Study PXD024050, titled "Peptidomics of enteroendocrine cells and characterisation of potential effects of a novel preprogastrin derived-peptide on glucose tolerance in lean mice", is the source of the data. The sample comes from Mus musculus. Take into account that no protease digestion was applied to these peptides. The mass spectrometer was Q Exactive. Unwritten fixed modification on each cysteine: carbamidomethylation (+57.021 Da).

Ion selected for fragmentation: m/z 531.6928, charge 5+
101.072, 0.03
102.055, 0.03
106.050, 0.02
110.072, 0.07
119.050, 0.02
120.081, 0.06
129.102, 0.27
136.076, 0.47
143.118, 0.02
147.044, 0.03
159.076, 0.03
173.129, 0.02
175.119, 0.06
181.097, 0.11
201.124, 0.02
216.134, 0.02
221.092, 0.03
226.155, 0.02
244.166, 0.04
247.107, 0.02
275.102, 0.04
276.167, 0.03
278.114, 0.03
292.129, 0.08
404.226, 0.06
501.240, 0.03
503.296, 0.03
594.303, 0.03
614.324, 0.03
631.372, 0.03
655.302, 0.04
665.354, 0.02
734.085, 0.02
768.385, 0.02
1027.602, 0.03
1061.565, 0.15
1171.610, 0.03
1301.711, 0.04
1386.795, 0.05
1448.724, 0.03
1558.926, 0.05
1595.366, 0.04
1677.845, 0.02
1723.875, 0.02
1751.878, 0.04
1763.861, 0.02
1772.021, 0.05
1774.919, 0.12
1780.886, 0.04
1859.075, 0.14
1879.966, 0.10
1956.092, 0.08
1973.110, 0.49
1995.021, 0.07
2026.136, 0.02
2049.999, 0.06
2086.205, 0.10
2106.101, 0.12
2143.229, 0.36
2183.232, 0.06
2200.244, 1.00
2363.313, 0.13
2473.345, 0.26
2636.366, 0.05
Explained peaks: y1 (175.119), y11++ (631.372), y14 (1558.926), y16 (1772.021), y17 (1859.075), y18 (1973.110), y19 (2086.205), y20 (2143.229), y21 (2200.244), y21+++ (734.085), y22 (2363.313), b2 (292.129), y18-NH3 (1956.092), y21-NH3 (2183.232), y23-H2O (2473.345), b2-NH3 (275.102), internal VT-CO (173.129), internal VT (201.124), internal YG (221.092), internal PK (226.155), internal YGG (278.114), Q immonium (101.072), Y immonium (136.076)
Putative peptide: YQYGGLNSGRPVTPPRTANPPKKR (90%)
Formula: C117H188N38O33 | Theoretical neutral mass: 2653.4201 Da | Mass error: +2.8 ppm | Matched intensity: 63% | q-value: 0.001 | Neutral mass: 2653.428 Da | Stretches of unproven order: Y1-Q2, G9-R10, P11-T13, P14-K23